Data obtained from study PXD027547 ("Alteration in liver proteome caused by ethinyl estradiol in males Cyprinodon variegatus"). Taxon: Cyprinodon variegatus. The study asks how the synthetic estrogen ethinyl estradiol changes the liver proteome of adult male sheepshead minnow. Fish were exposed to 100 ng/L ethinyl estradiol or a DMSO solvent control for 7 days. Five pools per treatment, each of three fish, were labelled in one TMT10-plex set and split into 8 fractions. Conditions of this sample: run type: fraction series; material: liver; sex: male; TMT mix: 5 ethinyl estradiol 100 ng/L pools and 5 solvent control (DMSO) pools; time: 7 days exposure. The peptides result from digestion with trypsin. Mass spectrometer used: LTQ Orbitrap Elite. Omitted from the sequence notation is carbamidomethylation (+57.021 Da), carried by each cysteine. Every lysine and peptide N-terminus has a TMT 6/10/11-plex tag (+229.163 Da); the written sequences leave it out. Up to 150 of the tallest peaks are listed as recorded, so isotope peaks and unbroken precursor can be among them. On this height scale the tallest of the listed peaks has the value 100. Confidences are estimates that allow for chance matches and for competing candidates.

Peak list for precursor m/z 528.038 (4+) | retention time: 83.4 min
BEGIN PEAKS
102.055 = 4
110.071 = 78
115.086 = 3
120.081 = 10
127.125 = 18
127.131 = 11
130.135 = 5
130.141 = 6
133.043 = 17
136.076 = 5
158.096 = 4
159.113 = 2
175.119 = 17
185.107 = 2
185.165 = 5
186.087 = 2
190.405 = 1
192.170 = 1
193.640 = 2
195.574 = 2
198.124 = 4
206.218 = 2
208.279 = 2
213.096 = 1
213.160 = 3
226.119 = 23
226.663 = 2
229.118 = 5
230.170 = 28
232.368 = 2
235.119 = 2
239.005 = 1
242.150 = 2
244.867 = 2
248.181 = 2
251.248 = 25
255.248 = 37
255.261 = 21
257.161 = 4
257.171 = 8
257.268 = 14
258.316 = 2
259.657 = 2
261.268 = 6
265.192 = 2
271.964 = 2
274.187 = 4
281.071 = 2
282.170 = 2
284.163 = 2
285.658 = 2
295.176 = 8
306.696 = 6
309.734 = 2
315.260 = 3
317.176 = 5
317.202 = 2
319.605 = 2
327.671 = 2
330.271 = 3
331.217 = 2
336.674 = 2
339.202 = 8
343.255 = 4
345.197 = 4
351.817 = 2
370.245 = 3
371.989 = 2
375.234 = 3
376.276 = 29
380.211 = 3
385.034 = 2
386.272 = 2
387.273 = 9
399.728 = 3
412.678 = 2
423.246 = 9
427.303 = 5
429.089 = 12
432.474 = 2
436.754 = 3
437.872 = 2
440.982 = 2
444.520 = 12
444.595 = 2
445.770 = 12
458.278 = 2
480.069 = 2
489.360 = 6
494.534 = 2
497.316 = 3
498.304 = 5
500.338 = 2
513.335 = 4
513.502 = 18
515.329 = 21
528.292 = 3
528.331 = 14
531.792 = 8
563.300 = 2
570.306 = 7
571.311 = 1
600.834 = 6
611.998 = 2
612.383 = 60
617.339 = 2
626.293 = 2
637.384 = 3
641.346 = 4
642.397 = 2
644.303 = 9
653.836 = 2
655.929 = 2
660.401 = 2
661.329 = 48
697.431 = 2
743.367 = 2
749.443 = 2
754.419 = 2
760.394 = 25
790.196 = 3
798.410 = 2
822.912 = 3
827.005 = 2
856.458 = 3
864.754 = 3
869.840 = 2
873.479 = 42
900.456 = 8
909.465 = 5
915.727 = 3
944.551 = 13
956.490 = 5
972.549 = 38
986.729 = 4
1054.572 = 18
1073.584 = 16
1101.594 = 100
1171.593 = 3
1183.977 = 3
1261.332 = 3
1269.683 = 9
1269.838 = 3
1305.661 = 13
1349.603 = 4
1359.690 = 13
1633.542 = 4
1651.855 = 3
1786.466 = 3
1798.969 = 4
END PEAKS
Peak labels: 175.119: y(1)+, 274.187: y(2)+, 387.273: y(3)+, 515.329: y(4)+, 612.383: y(5)+, 306.696: y(5)++, 749.443: y(6)+, 909.465: y(7)+, 386.272: b(1)+, 193.640: b(1)++, 661.329: b(3)+, 760.394: b(4)+, 873.479: b(5)+, 972.549: b(6)+, 1101.594: b(7)+, 600.834: b(8)++, 257.161: y(2)-NH3+, 370.245: y(3)-NH3+, 497.316: y(4)-H2O+, 498.304: y(4)-NH3+, 644.303: b(3)-NH3+, 743.367: b(4)-NH3+, 856.458: b(5)-NH3+, 944.551: a(6)+, 185.165: int VI-CO, 198.124: int PQ-CO, 213.160: int VI, 226.119: int PQ, 229.118: int VE, 235.119: int HP, 242.150: int QI, 339.202: int PQI, 102.055: Imm-E, 110.071: Imm-H, 133.043: Imm-C(cam), 230.170: intact tag, 127.125: reporter, 127.131: reporter, 130.135: reporter, 130.141: reporter
Candidate peptides:
#1 RCDVIVEVCHPQIVR, probability 99%
PTMs: only the fixed ones; Formula: C87[13C]4H154N27[15N]O25S2; Explained intensity: 54%; Cleavages seen: 13 of 14; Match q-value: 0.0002; From protein: Aspartate dehydrogenase domain-containing protein (A0A3Q2CI61); Protein positions: 68-82; Protein's organism: Cyprinodon variegatus; Residues whose order the peaks leave open: C2-D3